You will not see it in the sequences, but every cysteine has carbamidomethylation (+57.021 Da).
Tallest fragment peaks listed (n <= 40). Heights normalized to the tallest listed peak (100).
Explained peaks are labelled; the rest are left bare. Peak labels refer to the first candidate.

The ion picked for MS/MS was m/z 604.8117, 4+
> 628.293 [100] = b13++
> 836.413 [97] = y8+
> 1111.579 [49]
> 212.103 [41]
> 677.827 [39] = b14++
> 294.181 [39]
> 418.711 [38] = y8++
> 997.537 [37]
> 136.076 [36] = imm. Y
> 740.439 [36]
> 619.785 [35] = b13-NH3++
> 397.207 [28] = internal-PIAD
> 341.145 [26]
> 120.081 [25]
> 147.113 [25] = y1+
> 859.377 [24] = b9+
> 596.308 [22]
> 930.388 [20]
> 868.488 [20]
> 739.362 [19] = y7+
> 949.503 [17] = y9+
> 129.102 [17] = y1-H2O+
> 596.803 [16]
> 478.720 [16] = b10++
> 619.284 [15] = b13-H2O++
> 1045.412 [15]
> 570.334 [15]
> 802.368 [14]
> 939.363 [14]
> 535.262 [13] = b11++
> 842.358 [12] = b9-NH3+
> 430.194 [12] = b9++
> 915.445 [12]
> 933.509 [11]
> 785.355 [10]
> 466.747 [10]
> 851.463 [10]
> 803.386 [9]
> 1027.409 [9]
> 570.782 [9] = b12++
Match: QGHHGDVGAPIADVILPGAAYTEK
ID confidence: high, 90%
PTMs: none
Calculated monoisotopic mass: 2415.2183 Da
Precursor mass error: -0.2 ppm
Intensity explained: 55%
Bond coverage: 10 of 23
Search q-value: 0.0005
Protein: NADH-ubiquinone oxidoreductase 75 kDa subunit, mitochondrial (Ndufs1, Q66HF1)
Position in protein: 569-592
Neutral mass: 2415.218 Da
Specificity: one end was not made by the enzyme

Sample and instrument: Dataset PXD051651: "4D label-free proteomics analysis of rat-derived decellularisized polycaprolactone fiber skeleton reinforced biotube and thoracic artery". This one is from Rattus norvegicus. Sample details: material: decellularized polycaprolactone fiber reinforced biotube. The proteins underwent trypsin digestion. Precursors were fragmented using HCD; instrument: Orbitrap Fusion.